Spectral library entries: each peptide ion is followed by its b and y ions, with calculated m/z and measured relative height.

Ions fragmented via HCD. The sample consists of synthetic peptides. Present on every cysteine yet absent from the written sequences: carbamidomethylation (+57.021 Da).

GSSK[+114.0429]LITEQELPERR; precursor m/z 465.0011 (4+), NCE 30
145.061(3) b(2), 166.114(1) y(2) 2+, 175.119(7) y(1), 279.161(4) y(4) 2+, 331.220(6) y(2)
335.703(6) y(5) 2+, 400.225(5) y(6) 2+, 401.227(2) b(7) 2+, 464.254(32) y(7) 2+, 474.231(3) b(4)
528.775(25) y(8) 2+, 529.777(3) b(9) 2+, 542.637(1) y(12) 3+, 571.648(1) y(13) 3+, 579.299(100) y(9) 2+
587.315(16) b(5), 635.841(22) y(10) 2+, 692.383(17) y(11) 2+, 700.399(3) b(6), 799.442(1) y(6)
813.452(1) y(12) 2+

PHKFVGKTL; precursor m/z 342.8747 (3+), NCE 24
132.102(40) y(1), 233.150(31) y(2), 235.119(61) b(2), 255.645(32) b(4) 2+, 259.171(7) y(5) 2+
305.179(31) b(5) 2+, 363.214(20) b(3), 396.753(19) y(7) 2+, 397.737(34) b(7) 2+, 418.266(85) y(4)
448.261(24) b(8) 2+, 465.282(100) y(8) 2+, 510.282(14) b(4), 517.334(22) y(5), 664.403(15) y(6)

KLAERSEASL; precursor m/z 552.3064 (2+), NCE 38
132.102(8) y(1), 219.134(10) y(2), 242.186(4) b(2), 407.725(2) b(7) 2+, 486.759(2) b(9) 2+
662.347(8) y(6), 791.389(10) y(7), 814.442(10) b(7), 862.427(100) y(8), 885.479(5) b(8)
972.511(4) b(9), 975.511(68) y(9)

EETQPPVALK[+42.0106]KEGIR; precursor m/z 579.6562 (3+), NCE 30
259.092(4) b(2), 345.224(2) y(3), 474.267(2) y(4), 478.798(2) y(8) 2+, 528.332(2) y(9) 2+
576.859(16) y(10) 2+, 602.362(2) y(5), 625.385(100) y(11) 2+, 739.938(2) y(13) 2+, 772.468(2) y(6)
885.552(2) y(7), 956.589(3) y(8), 1055.657(1) y(9), 1152.710(2) y(10), 1249.763(2) y(11)

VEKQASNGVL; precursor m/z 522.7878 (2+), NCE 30
132.102(72) y(1), 229.118(49) b(2), 231.170(16) y(2), 407.706(60) b(8) 2+, 457.241(9) b(9) 2+
485.272(12) b(4), 556.309(15) b(5), 643.341(11) b(6), 814.405(100) b(8), 816.457(34) y(8)
913.474(18) b(9), 945.500(12) y(9)

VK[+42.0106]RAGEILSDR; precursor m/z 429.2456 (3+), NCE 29
175.119(29) y(1), 213.645(2) b(3) 2+, 245.635(5) y(4) 2+, 249.163(1) b(4) 2+, 270.181(5) b(2)
277.674(4) b(5) 2+, 290.146(6) y(2), 342.195(25) b(6) 2+, 377.178(73) y(3), 398.737(7) b(7) 2+
426.282(3) b(3), 490.262(91) y(4), 497.319(1) b(4), 508.778(26) y(9) 2+, 554.341(10) b(5)
593.831(100) y(10) 2+, 603.346(21) y(5), 683.383(99) b(6), 732.389(2) y(6), 789.410(3) y(7)
796.468(27) b(7), 860.447(3) y(8)

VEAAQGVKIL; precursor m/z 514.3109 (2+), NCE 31
132.102(12) y(1), 229.118(100) b(2), 245.186(11) y(2), 300.155(39) b(3), 329.218(3) y(6) 2+
371.193(9) b(4), 373.281(31) y(3), 472.349(4) y(4), 499.251(3) b(5), 529.371(19) y(5)
556.273(11) b(6), 655.341(12) b(7), 657.429(10) y(6), 728.466(20) y(7), 783.436(3) b(8)
799.504(60) y(8), 896.520(8) b(9), 928.546(21) y(9)